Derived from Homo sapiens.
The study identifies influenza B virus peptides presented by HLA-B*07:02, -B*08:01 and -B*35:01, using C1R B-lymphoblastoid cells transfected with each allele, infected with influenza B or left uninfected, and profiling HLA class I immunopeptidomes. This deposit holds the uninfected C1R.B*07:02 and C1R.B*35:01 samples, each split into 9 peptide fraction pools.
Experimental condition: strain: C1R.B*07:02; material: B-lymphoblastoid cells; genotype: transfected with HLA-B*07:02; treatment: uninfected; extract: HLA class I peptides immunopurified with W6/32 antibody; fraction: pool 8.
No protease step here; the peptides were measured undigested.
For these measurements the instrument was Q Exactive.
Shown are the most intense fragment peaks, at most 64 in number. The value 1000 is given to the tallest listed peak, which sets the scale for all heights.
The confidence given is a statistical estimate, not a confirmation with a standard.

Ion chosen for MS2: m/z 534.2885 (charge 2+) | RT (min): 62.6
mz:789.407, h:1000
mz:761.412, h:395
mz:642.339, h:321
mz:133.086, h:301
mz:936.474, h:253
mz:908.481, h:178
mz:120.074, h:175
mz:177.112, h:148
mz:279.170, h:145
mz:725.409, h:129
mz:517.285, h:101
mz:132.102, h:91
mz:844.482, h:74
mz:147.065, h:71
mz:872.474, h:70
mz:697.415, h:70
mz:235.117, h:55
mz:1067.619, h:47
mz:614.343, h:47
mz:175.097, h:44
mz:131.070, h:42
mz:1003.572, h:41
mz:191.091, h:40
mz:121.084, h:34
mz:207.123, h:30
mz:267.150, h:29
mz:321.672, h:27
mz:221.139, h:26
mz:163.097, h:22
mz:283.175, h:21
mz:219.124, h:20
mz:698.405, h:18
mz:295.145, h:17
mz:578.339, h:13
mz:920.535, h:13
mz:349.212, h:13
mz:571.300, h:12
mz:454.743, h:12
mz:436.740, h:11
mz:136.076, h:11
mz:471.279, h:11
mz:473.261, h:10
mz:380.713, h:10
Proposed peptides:
1. M(ox)PRLGAFFL [almost certain, 99%]
PTMs: oxidation on M1 | Elemental formula: C51H78N12O11S | Calculated mass: 1066.5634 Da | Mass error: -0.9 ppm | Bond coverage: 5 of 8 | From protein: DNA replication complex GINS protein PSF3 (GINS3, Q9BRX5) | Taxon: Homo sapiens | Measured neutral mass: 1066.562 Da
Peaks accounted for:
y1 132.102
FF-CO internal 267.150
y2 279.170
FF internal 295.145
b6²⁺ 321.672
b5 571.300
b6-CH4SO 578.339
a6 614.343
b6 642.339
b7-CH4SO 725.409
a7 761.412
b7 789.407
b8-CH4SO 872.474
a8 908.481
y8 920.535
b8 936.474